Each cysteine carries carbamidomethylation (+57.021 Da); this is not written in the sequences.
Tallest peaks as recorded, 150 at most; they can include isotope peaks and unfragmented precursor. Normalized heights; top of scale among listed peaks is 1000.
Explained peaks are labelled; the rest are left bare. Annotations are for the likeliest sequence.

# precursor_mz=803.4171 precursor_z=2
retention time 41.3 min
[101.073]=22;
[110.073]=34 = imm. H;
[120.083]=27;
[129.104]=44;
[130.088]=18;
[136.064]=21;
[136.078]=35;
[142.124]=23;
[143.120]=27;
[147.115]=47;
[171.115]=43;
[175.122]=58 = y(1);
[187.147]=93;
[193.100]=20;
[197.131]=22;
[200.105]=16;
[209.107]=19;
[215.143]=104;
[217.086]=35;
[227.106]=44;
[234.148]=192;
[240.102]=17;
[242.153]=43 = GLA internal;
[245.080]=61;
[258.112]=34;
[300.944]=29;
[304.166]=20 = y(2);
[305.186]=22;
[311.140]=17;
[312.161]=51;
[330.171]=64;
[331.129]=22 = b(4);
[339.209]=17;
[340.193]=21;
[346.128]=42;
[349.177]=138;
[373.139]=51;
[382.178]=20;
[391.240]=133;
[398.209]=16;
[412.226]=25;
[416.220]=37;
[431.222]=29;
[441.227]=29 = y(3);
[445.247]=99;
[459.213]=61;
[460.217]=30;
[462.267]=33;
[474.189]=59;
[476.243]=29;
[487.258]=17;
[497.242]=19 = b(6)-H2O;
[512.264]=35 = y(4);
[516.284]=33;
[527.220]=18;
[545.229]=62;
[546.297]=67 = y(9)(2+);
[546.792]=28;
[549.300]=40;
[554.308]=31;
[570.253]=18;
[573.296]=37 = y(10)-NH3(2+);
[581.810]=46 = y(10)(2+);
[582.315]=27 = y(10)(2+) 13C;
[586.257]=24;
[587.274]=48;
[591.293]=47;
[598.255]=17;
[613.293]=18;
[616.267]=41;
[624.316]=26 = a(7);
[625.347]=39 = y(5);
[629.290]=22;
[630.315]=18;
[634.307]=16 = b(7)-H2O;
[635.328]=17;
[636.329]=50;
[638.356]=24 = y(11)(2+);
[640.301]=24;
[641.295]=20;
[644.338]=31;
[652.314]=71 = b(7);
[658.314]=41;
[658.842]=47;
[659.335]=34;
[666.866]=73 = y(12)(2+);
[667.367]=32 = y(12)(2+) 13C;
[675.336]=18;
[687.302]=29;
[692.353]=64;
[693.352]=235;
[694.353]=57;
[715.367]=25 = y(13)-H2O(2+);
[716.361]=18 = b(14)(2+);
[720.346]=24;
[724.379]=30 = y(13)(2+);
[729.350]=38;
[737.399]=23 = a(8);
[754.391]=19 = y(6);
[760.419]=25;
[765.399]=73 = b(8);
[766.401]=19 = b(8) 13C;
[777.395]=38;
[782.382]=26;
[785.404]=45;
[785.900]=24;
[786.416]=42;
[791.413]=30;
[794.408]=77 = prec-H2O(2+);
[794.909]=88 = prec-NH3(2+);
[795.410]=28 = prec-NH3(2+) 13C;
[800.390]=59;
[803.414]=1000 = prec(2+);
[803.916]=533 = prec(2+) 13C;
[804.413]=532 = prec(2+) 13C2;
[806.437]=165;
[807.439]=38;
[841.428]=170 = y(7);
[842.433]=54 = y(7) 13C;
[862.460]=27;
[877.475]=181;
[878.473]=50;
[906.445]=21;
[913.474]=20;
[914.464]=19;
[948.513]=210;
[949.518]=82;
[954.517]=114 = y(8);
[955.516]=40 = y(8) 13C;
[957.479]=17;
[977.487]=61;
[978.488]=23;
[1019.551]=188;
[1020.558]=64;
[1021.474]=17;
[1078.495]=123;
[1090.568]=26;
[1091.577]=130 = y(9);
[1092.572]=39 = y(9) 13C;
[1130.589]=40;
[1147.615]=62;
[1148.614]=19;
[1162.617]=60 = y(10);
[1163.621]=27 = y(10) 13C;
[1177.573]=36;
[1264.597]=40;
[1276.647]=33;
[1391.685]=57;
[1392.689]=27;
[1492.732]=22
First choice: GTDGLAHISELAHER (prob. 99%)
Modified residues: none | Elemental formula: C67H108N22O24 | Theoretical neutral mass: 1604.7907 Da | Error: +18.0 ppm | Share of listed intensity explained: 43% | Bond coverage: 13 of 14 | Organism: Brochothrix thermosphacta | Precursor neutral mass: 1604.820 Da | Order not shown by the fragments: G1-T2
Apparently also in the isolation window: ITDEQAAALGSSLNSK, charge 2, m/z 802.92; its peaks: y(1) 147.115, b(2) 215.143, y(2) 234.148, b(3) 330.171, b(4) 459.213, b(5) 587.274, b(6) 658.314, b(7) 729.350, b(8) 800.390, b(9) 913.474

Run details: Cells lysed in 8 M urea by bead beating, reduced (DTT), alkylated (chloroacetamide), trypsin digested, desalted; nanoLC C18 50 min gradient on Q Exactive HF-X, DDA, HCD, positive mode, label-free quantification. Conditions of this sample: material: bacterial cells; medium: meat simulation medium; time: exponential growth phase. Proteolytic enzyme: trypsin. Fragmentation: HCD; instrument: Q Exactive HF-X.